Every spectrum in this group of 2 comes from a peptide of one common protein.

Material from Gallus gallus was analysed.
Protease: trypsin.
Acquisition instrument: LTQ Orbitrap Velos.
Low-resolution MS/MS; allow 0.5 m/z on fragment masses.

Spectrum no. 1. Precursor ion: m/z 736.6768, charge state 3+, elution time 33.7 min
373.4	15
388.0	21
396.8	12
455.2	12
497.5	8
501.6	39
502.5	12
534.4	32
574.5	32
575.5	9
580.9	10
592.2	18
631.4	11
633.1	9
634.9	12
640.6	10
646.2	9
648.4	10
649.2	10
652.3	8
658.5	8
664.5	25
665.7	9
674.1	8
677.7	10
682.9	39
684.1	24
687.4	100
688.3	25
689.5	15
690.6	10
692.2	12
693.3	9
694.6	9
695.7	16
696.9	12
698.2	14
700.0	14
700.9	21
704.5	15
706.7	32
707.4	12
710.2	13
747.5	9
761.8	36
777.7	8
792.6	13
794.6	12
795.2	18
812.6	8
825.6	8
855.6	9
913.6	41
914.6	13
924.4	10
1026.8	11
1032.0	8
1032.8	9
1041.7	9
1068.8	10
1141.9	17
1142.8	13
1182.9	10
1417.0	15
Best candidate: C[Carbamidomethyl]RQEIPEIDC[Carbamidomethyl]DQYPTRK, 99%
Explained peaks: b5+ = 687.4; b7+ = 913.6; y4+ = 501.6; y12++ = 761.8; b4+ = 574.5; y8++ = 534.4; b5+ isotope = 688.3; y5+ = 664.5; y9++ = 592.2; b9+ = 1141.9; y6+ = 792.6; b9+ isotope = 1142.8; b7+ isotope = 914.6; y4+ isotope = 502.5; b8+ = 1026.8; y9+ = 1182.9; y10++ = 648.4; y5+ isotope = 665.7; b4+ isotope = 575.5

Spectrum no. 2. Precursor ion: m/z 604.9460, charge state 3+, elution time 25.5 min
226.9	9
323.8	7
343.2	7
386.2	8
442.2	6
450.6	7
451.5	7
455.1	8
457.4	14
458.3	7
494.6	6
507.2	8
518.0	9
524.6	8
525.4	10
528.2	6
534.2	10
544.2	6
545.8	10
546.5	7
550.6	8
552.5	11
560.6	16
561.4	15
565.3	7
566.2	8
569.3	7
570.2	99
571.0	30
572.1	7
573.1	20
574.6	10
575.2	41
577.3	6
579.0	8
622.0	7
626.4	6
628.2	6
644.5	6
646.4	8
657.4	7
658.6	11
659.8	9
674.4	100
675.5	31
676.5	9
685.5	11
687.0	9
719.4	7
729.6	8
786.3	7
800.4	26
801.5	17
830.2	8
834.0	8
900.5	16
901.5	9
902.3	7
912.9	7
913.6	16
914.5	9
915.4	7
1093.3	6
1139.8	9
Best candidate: C[Carbamidomethyl]REEVPELDC[Carbamidomethyl]SKYK, 99%
Explained peaks: b5+ = 674.4; y9++ = 570.2; b4+ = 575.2; b5+ isotope = 675.5; y6+ = 800.4; y6+ isotope = 801.5; y7+ = 913.6; b7+ = 900.5; y9-H2O++ = 561.4; y7++ = 457.4; y5+ = 685.5; y4+ = 525.4; b7+ isotope = 901.5; y9+ = 1139.8; y7+ isotope = 914.5; b6++ = 386.2; b13++ = 834.0; b5-NH3+ = 657.4

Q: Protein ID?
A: Ovoinhibitor (SPINK5, P10184).

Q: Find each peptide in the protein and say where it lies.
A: CRQEIPEIDCDQYPTRK (261-277), CREEVPELDCSKYK (392-405).

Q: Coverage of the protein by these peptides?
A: 31 of 517 residues; coverage 6%.